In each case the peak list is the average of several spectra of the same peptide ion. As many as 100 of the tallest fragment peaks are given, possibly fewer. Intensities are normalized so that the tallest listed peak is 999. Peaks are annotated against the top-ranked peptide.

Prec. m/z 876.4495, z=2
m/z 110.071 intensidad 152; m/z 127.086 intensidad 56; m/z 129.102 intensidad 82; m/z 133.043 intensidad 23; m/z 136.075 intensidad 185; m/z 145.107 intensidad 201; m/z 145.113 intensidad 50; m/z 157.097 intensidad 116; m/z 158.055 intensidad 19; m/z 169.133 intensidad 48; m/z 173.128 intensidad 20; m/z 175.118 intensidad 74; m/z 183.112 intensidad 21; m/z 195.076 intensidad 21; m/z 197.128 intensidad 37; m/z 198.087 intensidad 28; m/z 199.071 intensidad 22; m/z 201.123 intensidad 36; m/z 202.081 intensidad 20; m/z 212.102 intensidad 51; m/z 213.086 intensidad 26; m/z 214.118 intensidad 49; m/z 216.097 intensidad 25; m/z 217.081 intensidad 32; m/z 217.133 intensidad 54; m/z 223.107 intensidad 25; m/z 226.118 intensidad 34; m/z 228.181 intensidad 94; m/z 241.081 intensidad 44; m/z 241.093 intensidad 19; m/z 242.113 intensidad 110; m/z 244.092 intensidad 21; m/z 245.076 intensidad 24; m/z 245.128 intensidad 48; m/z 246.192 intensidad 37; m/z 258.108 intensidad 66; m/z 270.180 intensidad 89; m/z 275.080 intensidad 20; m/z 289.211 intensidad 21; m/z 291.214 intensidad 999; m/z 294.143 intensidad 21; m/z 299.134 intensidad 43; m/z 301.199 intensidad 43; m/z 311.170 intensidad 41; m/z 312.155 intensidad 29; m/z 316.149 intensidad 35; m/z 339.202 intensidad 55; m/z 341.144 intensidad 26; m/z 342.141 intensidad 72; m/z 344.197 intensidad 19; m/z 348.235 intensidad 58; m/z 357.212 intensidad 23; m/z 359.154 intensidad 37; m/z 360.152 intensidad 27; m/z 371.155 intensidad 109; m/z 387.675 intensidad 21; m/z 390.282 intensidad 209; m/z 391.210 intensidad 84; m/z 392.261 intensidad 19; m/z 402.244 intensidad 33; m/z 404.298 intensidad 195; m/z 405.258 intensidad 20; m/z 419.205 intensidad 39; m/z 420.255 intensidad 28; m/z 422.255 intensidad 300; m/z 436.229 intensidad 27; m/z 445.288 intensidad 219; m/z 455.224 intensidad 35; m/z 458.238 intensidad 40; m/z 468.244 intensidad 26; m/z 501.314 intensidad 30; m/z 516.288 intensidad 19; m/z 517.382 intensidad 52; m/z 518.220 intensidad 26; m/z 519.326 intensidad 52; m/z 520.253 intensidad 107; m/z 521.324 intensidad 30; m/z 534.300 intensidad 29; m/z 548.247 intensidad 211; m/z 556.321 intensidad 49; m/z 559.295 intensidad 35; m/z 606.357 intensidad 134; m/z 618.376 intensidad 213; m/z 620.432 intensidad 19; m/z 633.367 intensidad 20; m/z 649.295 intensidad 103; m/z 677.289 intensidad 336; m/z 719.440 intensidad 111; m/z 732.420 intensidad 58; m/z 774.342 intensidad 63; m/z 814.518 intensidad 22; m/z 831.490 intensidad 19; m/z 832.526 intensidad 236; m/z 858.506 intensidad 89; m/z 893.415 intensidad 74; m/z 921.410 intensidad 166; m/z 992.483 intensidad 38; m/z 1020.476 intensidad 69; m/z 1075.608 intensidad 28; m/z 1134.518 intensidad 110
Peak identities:
  291.214 y1
  422.255 y2
  521.324 y3
  618.376 y4
  732.420 y5
  831.490 y6
  1075.608 y8
  419.205 b2
  548.247 b3
  677.289 b4
  774.342 b5
  921.410 b6
  1020.476 b7
  1134.518 b8
  391.210 a2
  520.253 a3
  649.295 a4
  893.415 a6
  992.483 a7
  311.170 VNP internal
  344.197 PFV internal
  458.238 PFVN internal
  136.075 Imm-Y
  145.107 tag ion
Likeliest peptide: (+144.10)-E(-18.01)YEEPFVNPVMK(+144.10)
Certainty: 99%
Next best: -
Mods: an iTRAQ 4-plex tag on the N-terminus, cyclisation to pyroglutamate on E1 and an iTRAQ 4-plex tag on K12; Elemental formula: C76[13C]6H122N16[15N]2O22S; Calculated mass: 1750.8844 Da; Explained intensity: 47%; Bonds covered: 10 of 11; Source protein: High molecular weight rhoptry protein 3 (RhopH3, Q8I395); Position in protein: 111-122; Species: Plasmodium falciparum; Residues whose order the peaks leave open: E1-Y2

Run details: This sample is of Plasmodium falciparum origin. Note that fragmentation was by HCD.